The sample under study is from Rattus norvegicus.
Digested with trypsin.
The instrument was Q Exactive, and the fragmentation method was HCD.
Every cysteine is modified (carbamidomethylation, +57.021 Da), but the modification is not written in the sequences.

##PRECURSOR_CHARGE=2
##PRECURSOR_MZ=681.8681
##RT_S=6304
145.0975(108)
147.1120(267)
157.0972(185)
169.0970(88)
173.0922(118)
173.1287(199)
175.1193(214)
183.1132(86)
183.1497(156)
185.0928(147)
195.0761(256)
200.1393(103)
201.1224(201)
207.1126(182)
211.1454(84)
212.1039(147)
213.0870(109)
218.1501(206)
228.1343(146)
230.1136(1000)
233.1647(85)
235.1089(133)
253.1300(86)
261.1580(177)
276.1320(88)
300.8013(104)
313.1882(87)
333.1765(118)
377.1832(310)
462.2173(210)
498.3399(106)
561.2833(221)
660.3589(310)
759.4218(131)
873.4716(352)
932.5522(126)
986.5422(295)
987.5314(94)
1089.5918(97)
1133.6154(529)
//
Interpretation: TQFLNVVVEDAK, 99%
Modifications: none
Elemental formula: C61H99N15O20
Monoisotopic mass: 1361.7191 Da
Precursor error: +1.9 ppm
Intensity explained: 66%
Neutral mass: 1361.722 Da
Order not shown by the fragments: T1-Q2
Matched peaks:
230.11: b2
1133.62: y10
873.47: y8
377.18: b3
660.36: y6
986.54: y9
147.11: y1
561.28: y5
462.22: y4
218.15: y2
201.12: y2-17
261.16: internal FL
212.10: b2-18
228.13: internal LN
759.42: y7
333.18: y3
213.09: b2-17
200.14: y2-18
276.13: internal QF
313.19: internal NVV
233.16: internal FL-28